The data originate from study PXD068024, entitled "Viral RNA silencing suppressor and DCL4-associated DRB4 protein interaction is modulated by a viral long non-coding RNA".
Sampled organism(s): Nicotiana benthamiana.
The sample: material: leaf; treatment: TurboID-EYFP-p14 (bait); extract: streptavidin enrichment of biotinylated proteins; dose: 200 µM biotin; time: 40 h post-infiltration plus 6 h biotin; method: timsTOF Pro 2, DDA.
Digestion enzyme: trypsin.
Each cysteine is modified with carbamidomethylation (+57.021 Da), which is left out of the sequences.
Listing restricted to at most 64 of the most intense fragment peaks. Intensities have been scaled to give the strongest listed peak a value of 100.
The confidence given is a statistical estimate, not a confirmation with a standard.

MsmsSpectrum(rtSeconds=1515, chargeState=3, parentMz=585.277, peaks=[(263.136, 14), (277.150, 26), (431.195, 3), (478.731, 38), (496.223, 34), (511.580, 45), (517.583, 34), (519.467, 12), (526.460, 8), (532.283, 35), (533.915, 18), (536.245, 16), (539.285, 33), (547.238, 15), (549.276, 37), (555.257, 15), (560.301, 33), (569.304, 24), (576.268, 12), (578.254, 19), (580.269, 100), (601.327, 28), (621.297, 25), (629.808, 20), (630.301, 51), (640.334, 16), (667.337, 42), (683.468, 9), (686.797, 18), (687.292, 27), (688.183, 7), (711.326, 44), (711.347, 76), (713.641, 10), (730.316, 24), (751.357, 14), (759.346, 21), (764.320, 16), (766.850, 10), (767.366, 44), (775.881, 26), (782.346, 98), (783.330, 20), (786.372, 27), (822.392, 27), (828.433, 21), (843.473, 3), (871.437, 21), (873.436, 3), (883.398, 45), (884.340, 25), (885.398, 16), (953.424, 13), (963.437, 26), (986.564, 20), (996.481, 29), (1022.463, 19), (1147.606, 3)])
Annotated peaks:
m/z 782.346: y6
m/z 883.398: y7
m/z 996.481: y8
m/z 580.269: y9++
m/z 629.808: y10++
m/z 711.347: y11++
m/z 496.223: b4
m/z 871.437: b7
m/z 621.297: y10-NH3++
m/z 766.850: y12-NH3++
m/z 578.254: b5-NH3
Candidate: GFQYVYLTPEDHER
Probability: 0.90
Elemental formula: C80H112N20O25 | Calculated mass: 1752.8107 Da | Matched intensity: 31% | Observed mass: 1752.809 Da | Order not fixed by the main ion series: G1-Q3, P9-R14